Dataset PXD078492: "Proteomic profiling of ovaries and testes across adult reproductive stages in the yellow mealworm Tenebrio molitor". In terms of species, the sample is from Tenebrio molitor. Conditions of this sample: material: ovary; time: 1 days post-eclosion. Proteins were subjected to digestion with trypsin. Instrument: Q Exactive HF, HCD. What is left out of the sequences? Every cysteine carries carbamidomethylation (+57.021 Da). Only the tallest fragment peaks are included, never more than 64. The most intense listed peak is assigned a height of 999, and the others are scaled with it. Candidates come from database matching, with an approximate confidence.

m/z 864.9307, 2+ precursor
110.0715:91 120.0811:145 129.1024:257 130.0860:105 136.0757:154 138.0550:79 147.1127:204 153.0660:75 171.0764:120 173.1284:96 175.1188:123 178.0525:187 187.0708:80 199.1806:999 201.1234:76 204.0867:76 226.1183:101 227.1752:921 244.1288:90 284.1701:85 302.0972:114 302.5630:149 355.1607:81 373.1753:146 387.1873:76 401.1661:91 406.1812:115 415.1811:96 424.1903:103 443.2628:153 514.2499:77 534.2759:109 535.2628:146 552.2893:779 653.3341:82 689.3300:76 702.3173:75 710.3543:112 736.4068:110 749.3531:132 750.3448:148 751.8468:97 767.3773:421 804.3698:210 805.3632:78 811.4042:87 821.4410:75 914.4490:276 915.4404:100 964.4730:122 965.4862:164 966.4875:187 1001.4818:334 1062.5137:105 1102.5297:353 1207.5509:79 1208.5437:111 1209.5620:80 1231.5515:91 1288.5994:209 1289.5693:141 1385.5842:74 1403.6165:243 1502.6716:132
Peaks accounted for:
mz,ion
110.0715,imm. H
120.0811,imm. F
129.1024,y1-H2O
130.0860,y1-NH3
147.1127,y1
187.0708,int GE
199.1806,a2
227.1752,b2
284.1701,y2
302.0972,int DGE
401.1661,int VDGE
406.1812,int PGNH
535.2628,y5-NH3
552.2893,y5
653.3341,y6
702.3173,y14++
710.3543,y7
750.3448,y8-NH3
751.8468,y15++
767.3773,y8
914.4490,y9
1001.4818,y10
1102.5297,y11
1231.5515,y12
1288.5994,y13
1385.5842,y14-H2O
1403.6165,y14
1502.6716,y15
Suggested sequence: LIVDGETSFGGTPGNHK
Estimated confidence: high, 99%
Other possibilities: none close
Modified residues: none
Monoisotopic mass: 1727.8479 Da
Cleavages seen: 13 of 16
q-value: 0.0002
Protein match: Basement membrane-specific heparan sulfate proteoglycan core protein (GEV33_012193, A0A8J6HA11)
Organism: Tenebrio molitor
Observed mass: 1727.847 Da